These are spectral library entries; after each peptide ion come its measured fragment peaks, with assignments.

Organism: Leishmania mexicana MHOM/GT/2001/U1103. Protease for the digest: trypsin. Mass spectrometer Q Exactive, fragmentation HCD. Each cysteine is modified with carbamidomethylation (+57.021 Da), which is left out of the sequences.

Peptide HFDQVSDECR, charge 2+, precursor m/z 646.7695
183.112 <41>
200.139 <63> "int QV-CO"
211.107 <109>
212.101 <57>
212.118 <298>
218.150 <106>
228.134 <49> "int QV"
230.114 <120>
240.113 <62>
244.093 <117> "int DQ"
253.166 <52>
256.092 <52>
257.140 <930> "a2"
275.206 <66>
285.134 <778> "b2"
300.156 <44>
318.124 <246> "y2-NH3"
329.182 <65>
332.108 <57> "int SDE"
335.149 <552> "y2"
338.159 <43>
343.197 <119>
382.151 <238> "b3-H2O"
387.161 <52>
400.161 <154> "b3"
411.197 <40>
417.245 <122>
429.200 <48>
446.183 <49> "y3-H2O"
464.193 <528> "y3"
493.218 <41>
516.235 <41>
527.217 <51>
528.216 <137> "b4"
532.269 <107>
573.246 <115>
574.329 <146>
579.218 <51> "y4"
590.272 <1000>
618.324 <142>
629.303 <41>
649.220 <54> "y5-NH3"
661.367 <241>
666.248 <344> "y5"
689.335 <114>
724.356 <113>
762.409 <133>
765.315 <271> "y6"
801.422 <63>
803.385 <146>
804.373 <58>
819.432 <542>
875.365 <125> "y7-H2O"
876.351 <279> "y7-NH3"
893.377 <483> "y7"
904.433 <111>
950.473 <231>
991.382 <42> "y8-NH3"
1000.546 <62>
1007.494 <482>
1008.400 <875> "y8"
1019.455 <52>
1120.583 <120>
1155.470 <823> "y9"
Estimated confidence: near certain, 99%